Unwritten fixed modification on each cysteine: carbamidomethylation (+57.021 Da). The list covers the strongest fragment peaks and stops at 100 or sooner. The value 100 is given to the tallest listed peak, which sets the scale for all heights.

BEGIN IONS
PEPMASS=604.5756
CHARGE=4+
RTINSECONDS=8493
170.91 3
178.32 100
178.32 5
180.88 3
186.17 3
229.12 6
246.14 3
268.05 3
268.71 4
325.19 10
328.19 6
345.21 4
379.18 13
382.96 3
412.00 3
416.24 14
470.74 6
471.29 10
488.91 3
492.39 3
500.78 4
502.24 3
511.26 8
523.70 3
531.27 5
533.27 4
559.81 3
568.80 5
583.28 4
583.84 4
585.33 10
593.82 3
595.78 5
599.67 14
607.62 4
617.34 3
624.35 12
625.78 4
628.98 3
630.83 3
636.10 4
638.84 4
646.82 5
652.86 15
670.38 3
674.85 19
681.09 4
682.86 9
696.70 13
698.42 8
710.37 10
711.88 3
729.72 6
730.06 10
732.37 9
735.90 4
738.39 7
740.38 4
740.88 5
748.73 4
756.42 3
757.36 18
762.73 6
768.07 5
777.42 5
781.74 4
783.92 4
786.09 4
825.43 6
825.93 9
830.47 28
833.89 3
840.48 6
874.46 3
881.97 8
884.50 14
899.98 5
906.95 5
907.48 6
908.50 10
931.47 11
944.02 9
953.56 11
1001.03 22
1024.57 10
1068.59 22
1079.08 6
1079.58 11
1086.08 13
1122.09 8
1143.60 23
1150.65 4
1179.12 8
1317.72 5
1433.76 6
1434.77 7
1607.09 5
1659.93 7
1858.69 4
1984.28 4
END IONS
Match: IDVPLDIGLDDLHLIEPDREK - high, 99%
Modified residues: none; Chemical formula: C107H175N27O36; Calculated mass: 2414.2693 Da; Observed mass: 2414.273 Da; Order not shown by the fragments: P4-L5, E16-P17
Peak assignments: 229.12: b2 | 246.14: c2 | 328.19: b3 | 345.21: c3 | 379.18: z6 2+ | 416.24: z3 | 531.27: z4 | 568.80: y9 2+ | 617.34: z10 2+ | 670.38: c6 | 674.85: z11 2+ | 682.86: y11 2+ | 696.70: y18 3+ | 729.72: y19 3+ | 730.06: y19 3+ M+1 | 732.37: z12 2+ | 740.38: y12 2+ | 740.88: y12 2+ M+1 | 757.36: z6 | 762.73: c20 3+ | 768.07: y20 3+ | 825.43: y14 2+ | 825.93: y14 2+ M+1 | 830.47: c15 2+ | 840.48: c8 | 881.97: y15 2+ | 931.47: z16 2+ | 953.56: c9 | 1001.03: c18 2+ | 1068.59: c10 | 1079.08: c19 2+ | 1079.58: c19 2+ M+1 | 1086.08: z19 2+ | 1143.60: c20 2+ | 1433.76: c13 | 1434.77: c13 M+1 | 1659.93: c15

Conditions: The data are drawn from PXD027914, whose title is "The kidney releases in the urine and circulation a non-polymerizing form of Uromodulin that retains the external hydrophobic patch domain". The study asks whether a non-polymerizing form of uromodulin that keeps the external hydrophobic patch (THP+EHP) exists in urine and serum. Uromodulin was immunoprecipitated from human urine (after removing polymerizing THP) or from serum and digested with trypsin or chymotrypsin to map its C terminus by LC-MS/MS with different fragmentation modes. Experimental condition: organism: Homo sapiens; method: Orbitrap Fusion Lumos, trypsin digest, EThcD. Cleaved with trypsin. Fragmented by EThcD.